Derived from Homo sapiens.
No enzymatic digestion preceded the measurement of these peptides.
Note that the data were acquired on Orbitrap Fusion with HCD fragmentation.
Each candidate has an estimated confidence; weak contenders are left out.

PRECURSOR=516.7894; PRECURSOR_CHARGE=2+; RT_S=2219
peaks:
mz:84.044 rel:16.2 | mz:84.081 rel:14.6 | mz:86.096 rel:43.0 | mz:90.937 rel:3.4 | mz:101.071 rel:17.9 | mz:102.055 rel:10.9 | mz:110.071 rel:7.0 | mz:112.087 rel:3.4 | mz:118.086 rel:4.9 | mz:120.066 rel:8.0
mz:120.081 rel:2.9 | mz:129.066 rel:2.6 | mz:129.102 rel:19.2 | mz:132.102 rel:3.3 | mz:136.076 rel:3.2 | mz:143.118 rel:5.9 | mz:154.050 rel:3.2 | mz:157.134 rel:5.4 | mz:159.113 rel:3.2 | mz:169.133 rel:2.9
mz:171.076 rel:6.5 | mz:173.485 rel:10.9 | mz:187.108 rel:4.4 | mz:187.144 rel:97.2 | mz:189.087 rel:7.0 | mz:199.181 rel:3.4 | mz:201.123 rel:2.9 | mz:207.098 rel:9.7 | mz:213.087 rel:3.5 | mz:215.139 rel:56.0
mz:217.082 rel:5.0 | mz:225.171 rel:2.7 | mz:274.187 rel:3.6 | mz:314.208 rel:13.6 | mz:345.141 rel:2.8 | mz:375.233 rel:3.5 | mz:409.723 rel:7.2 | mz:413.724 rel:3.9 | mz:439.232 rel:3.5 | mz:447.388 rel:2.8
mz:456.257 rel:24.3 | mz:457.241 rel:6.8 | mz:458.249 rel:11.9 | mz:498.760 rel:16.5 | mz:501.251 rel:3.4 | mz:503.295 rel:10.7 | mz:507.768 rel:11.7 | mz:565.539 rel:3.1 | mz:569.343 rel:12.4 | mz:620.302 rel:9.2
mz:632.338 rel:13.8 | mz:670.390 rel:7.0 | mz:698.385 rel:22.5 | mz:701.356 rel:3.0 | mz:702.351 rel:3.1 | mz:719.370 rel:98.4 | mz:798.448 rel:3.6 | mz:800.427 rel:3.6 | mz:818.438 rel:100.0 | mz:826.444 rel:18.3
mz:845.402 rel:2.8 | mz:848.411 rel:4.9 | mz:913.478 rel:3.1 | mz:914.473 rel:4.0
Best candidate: TLVSEQTRV (0.99)
Modifications: none
Precursor mass error: +3.0 ppm
Backbone bonds with an ion: 7 of 8
Protein match: Large ribosomal subunit protein uL15 (RPL27A, P46776)
Residues: 80-88
Protein's organism: Homo sapiens
Observed mass: 1031.564 Da
Identified fragments:
118.086 → y1
274.187 → y2
375.233 → y3
503.295 → y4
632.338 → y5
719.370 → y6
818.438 → y7
409.723 → y7^2
215.139 → b2
314.208 → b3
458.249 → b8^2
701.356 → y6-H2O
800.427 → y7-H2O
187.144 → a2
159.113 → int VS-CO
187.108 → int VS
189.087 → int SE-CO
217.082 → int SE
345.141 → int SEQ
84.044 → immonium E-H2O
86.096 → immonium L/I
101.071 → immonium Q
102.055 → immonium E
112.087 → immonium R-NH3